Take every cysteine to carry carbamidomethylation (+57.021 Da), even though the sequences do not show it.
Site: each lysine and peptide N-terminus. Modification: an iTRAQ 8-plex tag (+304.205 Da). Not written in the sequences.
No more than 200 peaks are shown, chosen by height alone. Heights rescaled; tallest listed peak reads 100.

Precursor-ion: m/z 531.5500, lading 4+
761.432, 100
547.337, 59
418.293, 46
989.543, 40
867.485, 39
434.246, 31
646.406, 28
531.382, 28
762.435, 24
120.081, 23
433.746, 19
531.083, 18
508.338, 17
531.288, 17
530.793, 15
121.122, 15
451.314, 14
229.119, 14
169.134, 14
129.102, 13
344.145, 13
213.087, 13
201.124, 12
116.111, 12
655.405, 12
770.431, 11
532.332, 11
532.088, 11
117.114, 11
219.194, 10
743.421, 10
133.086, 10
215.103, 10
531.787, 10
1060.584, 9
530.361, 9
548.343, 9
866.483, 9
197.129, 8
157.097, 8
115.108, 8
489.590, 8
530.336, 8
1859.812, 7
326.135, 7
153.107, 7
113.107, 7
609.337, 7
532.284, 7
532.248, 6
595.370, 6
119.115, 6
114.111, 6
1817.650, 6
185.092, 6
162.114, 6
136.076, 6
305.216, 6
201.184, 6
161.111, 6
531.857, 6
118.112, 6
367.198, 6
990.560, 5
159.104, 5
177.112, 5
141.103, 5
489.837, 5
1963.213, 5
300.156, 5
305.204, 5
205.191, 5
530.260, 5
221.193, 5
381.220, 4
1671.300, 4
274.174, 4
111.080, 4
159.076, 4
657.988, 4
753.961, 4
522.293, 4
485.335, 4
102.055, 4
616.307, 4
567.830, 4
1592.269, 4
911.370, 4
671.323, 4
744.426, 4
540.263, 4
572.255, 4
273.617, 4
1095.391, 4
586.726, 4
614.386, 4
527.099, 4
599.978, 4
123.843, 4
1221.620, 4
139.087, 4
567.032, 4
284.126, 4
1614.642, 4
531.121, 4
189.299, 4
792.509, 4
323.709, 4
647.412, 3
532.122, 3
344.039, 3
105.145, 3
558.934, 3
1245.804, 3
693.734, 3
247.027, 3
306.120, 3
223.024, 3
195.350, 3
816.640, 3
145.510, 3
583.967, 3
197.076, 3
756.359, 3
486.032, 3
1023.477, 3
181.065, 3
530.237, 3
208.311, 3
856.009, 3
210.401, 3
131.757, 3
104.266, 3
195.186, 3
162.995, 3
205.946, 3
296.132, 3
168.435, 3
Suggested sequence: IEVDLDAPVPDFGK 0.99
Elemental formula: C83[13C]14H155N21[15N]2O29
Share of listed intensity explained: 54%
Cleavages seen: 11 of 13
Fragment annotation: 102.055 (Imm-E), 113.107 (reporter), 114.111 (reporter), 115.108 (reporter), 116.111 (reporter), 117.114 (reporter), 118.112 (reporter), 119.115 (reporter), 121.122 (reporter), 169.134 (int PV-CO), 185.092 (int PD-CO), 197.129 (int PV), 201.124 (int EV-CO), 213.087 (int PD), 215.103 (int VD), 229.119 (int EV), 284.126 (int DAP), 300.156 (int LDA), 305.216 (tag ion), 326.135 (int EVD-H2O), 344.145 (int EVD), 418.293 (b1), 434.246 (y5 2+), 451.314 (y1), 508.338 (y2), 547.337 (b2), 548.343 (b2 isotope), 567.830 (y8 2+), 646.406 (b3), 647.412 (b3 isotope), 655.405 (y3), 743.421 (b4-H2O), 744.426 (b4-H2O isotope), 761.432 (b4), 762.435 (b4 isotope), 770.431 (y4), 867.485 (y5), 989.543 (b6), 990.560 (b6 isotope), 1060.584 (b7)

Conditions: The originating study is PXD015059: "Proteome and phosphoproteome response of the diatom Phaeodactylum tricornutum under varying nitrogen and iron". The sample analysed here came from Phaeodactylum tricornutum. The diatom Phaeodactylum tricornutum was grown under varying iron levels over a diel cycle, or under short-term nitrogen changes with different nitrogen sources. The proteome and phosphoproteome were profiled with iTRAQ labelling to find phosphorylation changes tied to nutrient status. Recorded for this sample: material: cells; fraction: fraction 1. The peptides were measured on LTQ Orbitrap Velos.